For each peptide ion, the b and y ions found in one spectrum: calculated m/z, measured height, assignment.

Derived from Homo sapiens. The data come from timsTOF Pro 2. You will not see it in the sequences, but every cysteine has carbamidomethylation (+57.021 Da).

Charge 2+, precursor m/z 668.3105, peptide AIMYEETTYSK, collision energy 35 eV
> m/z=316.169; height=53; ion=b3
> m/z=397.208; height=80; ion=y3
> m/z=479.232; height=51; ion=b4
> m/z=498.256; height=97; ion=y4
> m/z=599.304; height=46; ion=y5
> m/z=728.346; height=100; ion=y6
> m/z=838.365; height=51; ion=b7
> m/z=857.389; height=66; ion=y7
> m/z=1020.452; height=41; ion=y8
> m/z=1151.493; height=57; ion=y9

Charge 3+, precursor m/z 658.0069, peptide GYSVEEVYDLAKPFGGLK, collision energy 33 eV
> m/z=308.124; height=17; ion=b3
> m/z=521.308; height=43; ion=y5
> m/z=604.837; height=56; ion=y11^2+
> m/z=618.361; height=50; ion=y6
> m/z=654.372; height=78; ion=y12^2+
> m/z=718.893; height=50; ion=y13^2+
> m/z=746.456; height=59; ion=y7
> m/z=783.414; height=35; ion=y14^2+
> m/z=817.493; height=100; ion=y8
> m/z=876.464; height=40; ion=y16^2+
> m/z=930.577; height=34; ion=y9
> m/z=1208.667; height=26; ion=y11

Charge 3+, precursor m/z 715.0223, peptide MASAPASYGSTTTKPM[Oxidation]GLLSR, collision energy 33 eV
> m/z=203.085; height=68; ion=b2
> m/z=290.117; height=49; ion=b3
> m/z=361.154; height=49; ion=b4
> m/z=458.207; height=41; ion=b5
> m/z=654.353; height=81; ion=y12^2+
> m/z=682.864; height=50; ion=y13^2+
> m/z=764.395; height=45; ion=y14^2+
> m/z=789.429; height=38; ion=y7
> m/z=807.911; height=50; ion=y15^2+
> m/z=836.361; height=27; ion=b9
> m/z=843.430; height=77; ion=y16^2+
> m/z=891.956; height=100; ion=y17^2+
> m/z=970.991; height=52; ion=y19^2+
> m/z=1006.510; height=48; ion=y20^2+
> m/z=1119.619; height=36; ion=y10
> m/z=1364.720; height=10; ion=y13

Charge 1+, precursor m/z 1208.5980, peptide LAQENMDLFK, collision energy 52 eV
> m/z=294.181; height=100; ion=y2
> m/z=687.313; height=7; ion=b6
> m/z=767.376; height=85; ion=y6
> m/z=802.340; height=66; ion=b7
> m/z=915.424; height=61; ion=b8
> m/z=1062.492; height=67; ion=b9

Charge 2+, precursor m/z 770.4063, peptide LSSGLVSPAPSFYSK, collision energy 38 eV
> m/z=345.177; height=100; ion=b4
> m/z=544.277; height=25; ion=y4
> m/z=557.329; height=30; ion=b6
> m/z=728.361; height=45; ion=y6
> m/z=799.398; height=21; ion=y7
> m/z=812.451; height=38; ion=b9
> m/z=896.451; height=45; ion=y8
> m/z=983.483; height=29; ion=y9
> m/z=1082.552; height=41; ion=y10

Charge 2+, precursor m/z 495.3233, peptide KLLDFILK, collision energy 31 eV
> m/z=260.197; height=100; ion=y2
> m/z=355.270; height=48; ion=b3
> m/z=470.297; height=69; ion=b4
> m/z=520.349; height=25; ion=y4
> m/z=617.366; height=40; ion=b5
> m/z=635.376; height=65; ion=y5
> m/z=730.450; height=42; ion=b6
> m/z=748.460; height=97; ion=y6
> m/z=861.544; height=67; ion=y7

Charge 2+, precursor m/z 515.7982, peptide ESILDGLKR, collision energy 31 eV
> m/z=217.082; height=14; ion=b2
> m/z=303.214; height=24; ion=y2
> m/z=330.166; height=8; ion=b3
> m/z=416.298; height=14; ion=y3
> m/z=473.319; height=54; ion=y4
> m/z=558.277; height=17; ion=b5
> m/z=588.346; height=84; ion=y5
> m/z=701.430; height=100; ion=y6
> m/z=814.515; height=56; ion=y7
> m/z=901.547; height=10; ion=y8

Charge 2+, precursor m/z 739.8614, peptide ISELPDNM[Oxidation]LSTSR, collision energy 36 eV
> m/z=262.151; height=77; ion=y2
> m/z=330.166; height=100; ion=b3
> m/z=443.250; height=81; ion=b4
> m/z=563.315; height=63; ion=y5
> m/z=710.350; height=15; ion=y6
> m/z=824.393; height=42; ion=y7
> m/z=916.408; height=61; ion=b8
> m/z=939.420; height=47; ion=y8
> m/z=1029.492; height=13; ion=b9
> m/z=1036.473; height=63; ion=y9
> m/z=1149.557; height=43; ion=y10
> m/z=1278.599; height=62; ion=y11
> m/z=1365.631; height=45; ion=y12

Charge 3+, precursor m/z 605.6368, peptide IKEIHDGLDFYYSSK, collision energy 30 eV
> m/z=321.177; height=49; ion=y3
> m/z=368.703; height=63; ion=b6^2+
> m/z=371.229; height=38; ion=b3
> m/z=397.690; height=82; ion=y6^2+
> m/z=453.756; height=73; ion=b8^2+
> m/z=484.240; height=100; ion=y4
> m/z=511.269; height=73; ion=b9^2+
> m/z=511.745; height=76; ion=y8^2+
> m/z=584.803; height=60; ion=b10^2+
> m/z=597.769; height=46; ion=y10^2+
> m/z=621.372; height=21; ion=b5
> m/z=647.304; height=79; ion=y5
> m/z=666.299; height=42; ion=y11^2+
> m/z=666.335; height=64; ion=b11^2+
> m/z=722.841; height=47; ion=y12^2+
> m/z=736.399; height=47; ion=b6
> m/z=787.362; height=61; ion=y13^2+
> m/z=793.420; height=42; ion=b7
> m/z=794.372; height=55; ion=y6
> m/z=851.410; height=62; ion=y14^2+
> m/z=909.399; height=61; ion=y7
> m/z=1021.531; height=51; ion=b9
> m/z=1079.504; height=43; ion=y9
> m/z=1194.531; height=27; ion=y10

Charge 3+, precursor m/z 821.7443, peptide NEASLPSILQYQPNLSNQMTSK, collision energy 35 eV
> m/z=315.130; height=100; ion=b3
> m/z=402.162; height=76; ion=b4
> m/z=466.233; height=74; ion=y4
> m/z=515.246; height=83; ion=b5
> m/z=560.277; height=71; ion=y10^2+
> m/z=708.334; height=41; ion=y6
> m/z=769.867; height=84; ion=y13^2+
> m/z=795.367; height=42; ion=y7
> m/z=812.415; height=43; ion=b8
> m/z=908.451; height=58; ion=y8
> m/z=925.499; height=74; ion=b9
> m/z=926.467; height=69; ion=y16^2+
> m/z=974.993; height=66; ion=y17^2+
> m/z=1022.494; height=45; ion=y9
> m/z=1053.557; height=96; ion=b10
> m/z=1110.570; height=73; ion=y20^2+
> m/z=1119.546; height=44; ion=y10
> m/z=1216.621; height=83; ion=b11

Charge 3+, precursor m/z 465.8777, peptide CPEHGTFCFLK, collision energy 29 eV
> m/z=260.197; height=32; ion=y2
> m/z=341.634; height=89; ion=b6^2+
> m/z=407.265; height=96; ion=y3
> m/z=415.169; height=85; ion=b7^2+
> m/z=495.184; height=54; ion=b8^2+
> m/z=505.250; height=73; ion=y8^2+
> m/z=524.192; height=26; ion=b4
> m/z=567.296; height=38; ion=y4
> m/z=581.214; height=25; ion=b5
> m/z=618.298; height=51; ion=y10^2+
> m/z=714.364; height=38; ion=y5
> m/z=815.412; height=33; ion=y6
> m/z=829.330; height=100; ion=b7
> m/z=872.433; height=35; ion=y7
> m/z=989.360; height=13; ion=b8
> m/z=1009.492; height=15; ion=y8
> m/z=1136.429; height=29; ion=b9

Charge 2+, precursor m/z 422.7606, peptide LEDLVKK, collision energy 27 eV
> m/z=243.134; height=46; ion=b2
> m/z=275.208; height=100; ion=y2
> m/z=358.161; height=49; ion=b3
> m/z=374.276; height=69; ion=y3
> m/z=471.245; height=43; ion=b4
> m/z=487.360; height=54; ion=y4
> m/z=570.313; height=49; ion=b5
> m/z=602.387; height=93; ion=y5
> m/z=731.430; height=86; ion=y6